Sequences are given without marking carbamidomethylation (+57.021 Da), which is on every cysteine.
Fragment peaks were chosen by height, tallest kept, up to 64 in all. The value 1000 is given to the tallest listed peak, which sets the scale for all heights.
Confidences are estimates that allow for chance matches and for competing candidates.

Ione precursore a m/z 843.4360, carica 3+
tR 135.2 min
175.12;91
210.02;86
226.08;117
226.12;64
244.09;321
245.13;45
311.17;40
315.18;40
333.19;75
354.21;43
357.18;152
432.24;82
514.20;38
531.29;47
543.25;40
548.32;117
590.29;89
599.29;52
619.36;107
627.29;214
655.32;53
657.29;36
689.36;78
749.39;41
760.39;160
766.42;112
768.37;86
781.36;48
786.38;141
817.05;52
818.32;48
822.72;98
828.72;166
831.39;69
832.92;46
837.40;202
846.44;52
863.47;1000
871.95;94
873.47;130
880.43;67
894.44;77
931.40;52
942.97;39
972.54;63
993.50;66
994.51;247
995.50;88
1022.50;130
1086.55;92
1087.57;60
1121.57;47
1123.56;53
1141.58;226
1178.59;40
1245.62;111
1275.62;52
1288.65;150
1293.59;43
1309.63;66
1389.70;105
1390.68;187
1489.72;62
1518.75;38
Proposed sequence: ENIWKDPQKTFFMPFAPYIR (confidence 99%)
Backbone bonds with an ion: 13 of 19 | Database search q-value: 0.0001
Fragment ions: 175.12 [y1], 226.08 [b2-H2O], 226.12 [internal PQ], 244.09 [b2], 245.13 [internal PF], 315.18 [internal WK], 354.21 [internal PQK], 357.18 [b3], 432.24 [y7++], 531.29 [y4-NH3], 543.25 [b4], 548.32 [y4], 619.36 [y5], 749.39 [y6-NH3], 766.42 [y6], 768.37 [b6-H2O], 786.38 [b6], 846.44 [y7-NH3], 863.47 [y7], 871.95 [y14++], 994.51 [y8], 1086.55 [y17++], 1121.57 [b9-H2O], 1141.58 [y9], 1288.65 [y10], 1389.70 [y11]

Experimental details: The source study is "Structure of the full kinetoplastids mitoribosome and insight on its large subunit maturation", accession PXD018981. The study covers Leishmania tarentolae and Trypanosoma cruzi cruzi. Enzyme: trypsin. Acquisition was done on Q Exactive.